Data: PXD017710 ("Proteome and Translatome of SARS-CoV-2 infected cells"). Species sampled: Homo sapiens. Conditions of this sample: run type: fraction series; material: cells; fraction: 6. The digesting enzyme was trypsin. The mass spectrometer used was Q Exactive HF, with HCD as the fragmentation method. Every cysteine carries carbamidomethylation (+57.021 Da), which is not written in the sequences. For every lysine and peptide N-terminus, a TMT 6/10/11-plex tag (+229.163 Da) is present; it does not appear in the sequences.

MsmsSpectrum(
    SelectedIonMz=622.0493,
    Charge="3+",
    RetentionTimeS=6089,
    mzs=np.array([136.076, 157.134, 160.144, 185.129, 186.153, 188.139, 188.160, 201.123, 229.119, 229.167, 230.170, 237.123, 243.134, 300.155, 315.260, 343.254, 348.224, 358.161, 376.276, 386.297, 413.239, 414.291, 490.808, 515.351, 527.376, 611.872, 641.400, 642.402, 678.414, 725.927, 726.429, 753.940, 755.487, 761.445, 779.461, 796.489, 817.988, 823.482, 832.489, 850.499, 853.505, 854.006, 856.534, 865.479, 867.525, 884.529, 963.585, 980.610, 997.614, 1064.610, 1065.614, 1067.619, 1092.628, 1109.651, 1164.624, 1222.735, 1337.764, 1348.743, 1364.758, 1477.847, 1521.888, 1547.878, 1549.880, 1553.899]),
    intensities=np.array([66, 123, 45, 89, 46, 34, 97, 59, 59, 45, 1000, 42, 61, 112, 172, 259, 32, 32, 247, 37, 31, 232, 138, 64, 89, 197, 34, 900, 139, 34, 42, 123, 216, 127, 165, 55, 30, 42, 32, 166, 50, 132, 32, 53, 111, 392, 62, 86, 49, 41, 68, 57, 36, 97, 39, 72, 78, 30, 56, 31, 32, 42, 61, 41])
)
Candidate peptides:
#1 LALDIEIATYRK (prob. 99%)
PTMs: only the fixed ones
Calculated monoisotopic mass: 1863.1235 Da
Mass error: +1.4 ppm
Cleavages seen: 10 of 11
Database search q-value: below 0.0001
Observed mass: 1863.126 Da
Fragment annotation: y1 376.276, y3++ 348.224, y4 796.489, y5 867.525, y6 980.610, y6++ 490.808, y7 1109.651, y8 1222.735, y8++ 611.872, y9 1337.764, y10++ 725.927, y11 1521.888, y11++ 761.445, b1 343.254, b2 414.291, b3 527.376, b4 642.402, b5 755.487, b6 884.529, b7 997.614, y2-NH3 515.351, y3-NH3 678.414, y4-NH3 779.461, y5-NH3 850.499, y6-NH3 963.585, y7-NH3 1092.628, a1 315.260, a2 386.297, a6 856.534, internal AL-CO 157.134, internal AL 185.129, internal LD-CO 201.123, internal LD 229.119, internal IE 243.134, internal ALD 300.155, internal DIE 358.161, internal ALDI 413.239, imm. Y 136.076, cleaved tag 230.170, y10++ isotope 726.429